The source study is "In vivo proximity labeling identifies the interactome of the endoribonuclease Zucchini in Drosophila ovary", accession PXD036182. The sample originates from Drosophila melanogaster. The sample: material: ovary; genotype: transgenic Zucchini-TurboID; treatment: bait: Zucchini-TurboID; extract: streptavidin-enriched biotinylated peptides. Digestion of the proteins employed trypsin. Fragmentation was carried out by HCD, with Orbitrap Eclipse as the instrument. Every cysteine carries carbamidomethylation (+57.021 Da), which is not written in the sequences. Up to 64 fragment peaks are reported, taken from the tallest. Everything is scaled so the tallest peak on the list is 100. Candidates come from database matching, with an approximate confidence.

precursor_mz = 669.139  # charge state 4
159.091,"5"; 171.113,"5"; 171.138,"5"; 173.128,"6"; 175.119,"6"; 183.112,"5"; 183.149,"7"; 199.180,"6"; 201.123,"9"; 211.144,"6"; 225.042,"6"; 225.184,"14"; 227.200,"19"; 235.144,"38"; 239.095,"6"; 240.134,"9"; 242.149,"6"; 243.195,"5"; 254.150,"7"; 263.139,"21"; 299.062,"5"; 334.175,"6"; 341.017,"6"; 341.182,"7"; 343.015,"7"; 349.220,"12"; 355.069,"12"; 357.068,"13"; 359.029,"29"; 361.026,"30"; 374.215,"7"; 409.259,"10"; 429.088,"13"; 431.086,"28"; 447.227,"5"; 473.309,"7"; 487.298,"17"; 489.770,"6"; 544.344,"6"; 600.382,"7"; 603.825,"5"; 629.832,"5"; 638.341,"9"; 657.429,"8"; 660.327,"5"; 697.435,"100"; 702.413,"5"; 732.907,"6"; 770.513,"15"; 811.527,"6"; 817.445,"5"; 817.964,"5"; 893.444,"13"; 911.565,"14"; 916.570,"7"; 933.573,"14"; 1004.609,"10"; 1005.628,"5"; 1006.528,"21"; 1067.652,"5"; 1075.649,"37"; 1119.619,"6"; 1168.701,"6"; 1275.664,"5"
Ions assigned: 175.119 is y1, 199.180 is a2, 349.220 is y6^2, 374.215 is y3, 447.227 is b8^2, 487.298 is y4, 600.382 is y5, 603.825 is b11^2, 638.341 is b12-H2O^2, 697.435 is y6, 893.444 is b8, 911.565 is y8, 1006.528 is b9, 1067.652 is y10, 1119.619 is b10, 1168.701 is y11, 1275.664 is b12-H2O
Call: ILDNHSVNLISSIVTGVTIPLLAQR
Match confidence: very strong, 99%
Modifications: none
Calculated mass: 2672.5225 Da
Explained intensity: 33%
Bond coverage: 12 of 24
Observed mass: 2672.527 Da
Order taken from the database: I1-N8, S12-V14, G16-V17, T18-I19, A23-Q24
Likely co-fragmented peptide: YVAAYLLAVLGGK (2+), giving 263.139 is b2, 334.175 is b3, 473.309 is y5, 544.344 is y6, 657.429 is y7, 770.513 is y8, 933.573 is y9, 1004.609 is y10, 1075.649 is y11